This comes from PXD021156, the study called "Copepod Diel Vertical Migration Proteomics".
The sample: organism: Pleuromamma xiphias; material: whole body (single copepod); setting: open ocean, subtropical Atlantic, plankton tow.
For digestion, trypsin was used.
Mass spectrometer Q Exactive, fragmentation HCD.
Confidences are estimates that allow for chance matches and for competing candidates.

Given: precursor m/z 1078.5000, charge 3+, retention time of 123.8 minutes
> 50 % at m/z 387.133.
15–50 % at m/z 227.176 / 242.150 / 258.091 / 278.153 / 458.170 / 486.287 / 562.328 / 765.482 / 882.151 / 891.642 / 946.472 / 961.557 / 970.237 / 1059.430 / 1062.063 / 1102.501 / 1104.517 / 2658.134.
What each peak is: 278.153 is y2; 258.091 is b2; 387.133 is b3; 458.170 is b4
Likeliest peptide: C(cam)PEALFQPSFLGMEC(cam)SGLHETVYTSIMK as its M+1 isotope
Confidence: 60%
Close rivals: another sequence or form (40%)
Observed mass: 3232.478 Da (M+1 peak)